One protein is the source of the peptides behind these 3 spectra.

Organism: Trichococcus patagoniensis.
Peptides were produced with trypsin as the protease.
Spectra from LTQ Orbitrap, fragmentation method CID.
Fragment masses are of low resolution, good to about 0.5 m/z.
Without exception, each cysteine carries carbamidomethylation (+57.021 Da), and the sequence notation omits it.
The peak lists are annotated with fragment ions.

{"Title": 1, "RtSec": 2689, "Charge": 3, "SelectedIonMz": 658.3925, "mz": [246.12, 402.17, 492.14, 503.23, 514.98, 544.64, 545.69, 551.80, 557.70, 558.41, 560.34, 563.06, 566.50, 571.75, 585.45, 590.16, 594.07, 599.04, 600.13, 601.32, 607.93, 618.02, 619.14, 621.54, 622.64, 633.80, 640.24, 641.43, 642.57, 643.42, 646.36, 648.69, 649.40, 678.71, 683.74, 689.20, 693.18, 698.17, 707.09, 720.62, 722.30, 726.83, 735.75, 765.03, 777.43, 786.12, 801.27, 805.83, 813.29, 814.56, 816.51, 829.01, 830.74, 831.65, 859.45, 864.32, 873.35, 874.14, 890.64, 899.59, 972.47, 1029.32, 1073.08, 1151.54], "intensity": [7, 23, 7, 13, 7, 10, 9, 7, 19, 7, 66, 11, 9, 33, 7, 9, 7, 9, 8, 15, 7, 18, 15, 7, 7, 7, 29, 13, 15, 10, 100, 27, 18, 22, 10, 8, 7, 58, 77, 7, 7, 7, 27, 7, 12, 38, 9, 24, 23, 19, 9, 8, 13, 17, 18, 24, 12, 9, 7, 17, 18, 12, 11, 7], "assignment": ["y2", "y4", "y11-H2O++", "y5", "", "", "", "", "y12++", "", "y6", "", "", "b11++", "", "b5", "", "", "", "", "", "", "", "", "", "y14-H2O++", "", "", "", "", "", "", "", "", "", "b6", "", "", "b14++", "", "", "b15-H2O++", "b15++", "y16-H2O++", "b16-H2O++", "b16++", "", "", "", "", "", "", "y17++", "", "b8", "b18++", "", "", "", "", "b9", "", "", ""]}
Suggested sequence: ANKIYVGLLGLGTIGTGVAR
Posterior probability: 0.99

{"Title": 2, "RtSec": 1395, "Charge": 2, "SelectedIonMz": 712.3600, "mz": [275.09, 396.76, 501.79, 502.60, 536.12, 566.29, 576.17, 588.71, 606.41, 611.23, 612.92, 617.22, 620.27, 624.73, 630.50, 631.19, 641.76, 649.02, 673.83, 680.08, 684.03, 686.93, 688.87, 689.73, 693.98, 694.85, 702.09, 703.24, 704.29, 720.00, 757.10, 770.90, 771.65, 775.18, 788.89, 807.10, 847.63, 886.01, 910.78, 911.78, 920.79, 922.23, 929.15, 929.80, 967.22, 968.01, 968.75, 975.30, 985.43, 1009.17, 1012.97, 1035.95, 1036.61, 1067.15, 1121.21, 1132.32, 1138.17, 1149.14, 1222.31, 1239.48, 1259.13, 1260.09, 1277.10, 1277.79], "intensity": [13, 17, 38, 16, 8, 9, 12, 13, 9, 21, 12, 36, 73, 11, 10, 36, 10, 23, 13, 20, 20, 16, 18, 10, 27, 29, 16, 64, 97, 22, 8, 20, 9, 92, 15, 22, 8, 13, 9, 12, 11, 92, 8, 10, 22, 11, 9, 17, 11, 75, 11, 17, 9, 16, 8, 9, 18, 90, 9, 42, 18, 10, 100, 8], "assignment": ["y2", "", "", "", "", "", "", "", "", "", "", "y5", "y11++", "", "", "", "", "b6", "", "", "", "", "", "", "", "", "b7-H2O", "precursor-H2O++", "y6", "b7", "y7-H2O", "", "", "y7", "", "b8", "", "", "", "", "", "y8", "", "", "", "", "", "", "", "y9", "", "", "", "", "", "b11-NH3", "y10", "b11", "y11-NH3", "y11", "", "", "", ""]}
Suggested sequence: AITESFASDNIQK
Posterior probability: 0.99

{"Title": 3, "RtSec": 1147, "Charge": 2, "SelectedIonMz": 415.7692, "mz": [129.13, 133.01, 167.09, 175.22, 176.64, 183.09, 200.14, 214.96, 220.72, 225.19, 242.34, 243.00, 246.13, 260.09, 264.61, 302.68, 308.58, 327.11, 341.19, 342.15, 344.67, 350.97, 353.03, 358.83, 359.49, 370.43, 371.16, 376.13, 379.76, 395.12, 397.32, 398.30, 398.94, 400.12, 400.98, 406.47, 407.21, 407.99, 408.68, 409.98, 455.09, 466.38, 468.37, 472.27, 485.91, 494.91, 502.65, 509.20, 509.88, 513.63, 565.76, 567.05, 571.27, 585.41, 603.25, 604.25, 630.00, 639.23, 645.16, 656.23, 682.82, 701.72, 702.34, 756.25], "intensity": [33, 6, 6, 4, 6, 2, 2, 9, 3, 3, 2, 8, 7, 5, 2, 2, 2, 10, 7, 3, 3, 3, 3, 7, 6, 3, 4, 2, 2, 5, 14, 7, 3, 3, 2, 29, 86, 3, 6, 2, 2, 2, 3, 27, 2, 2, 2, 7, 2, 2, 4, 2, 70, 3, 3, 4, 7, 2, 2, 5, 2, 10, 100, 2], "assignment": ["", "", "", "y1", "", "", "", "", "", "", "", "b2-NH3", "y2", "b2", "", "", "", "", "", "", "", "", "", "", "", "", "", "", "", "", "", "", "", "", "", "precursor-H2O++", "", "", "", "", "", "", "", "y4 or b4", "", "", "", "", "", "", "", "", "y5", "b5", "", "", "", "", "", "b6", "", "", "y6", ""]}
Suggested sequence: KMVILAR
Posterior probability: 0.99

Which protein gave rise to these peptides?
Homoserine dehydrogenase (C8U37_10196, A0A2T5IR10).

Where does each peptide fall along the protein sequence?
ANKIYVGLLGLGTIGTGVAR (2-21), AITESFASDNIQK (142-154), KMVILAR (206-212).

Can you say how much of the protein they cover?
40 of 429 residues covered (9%).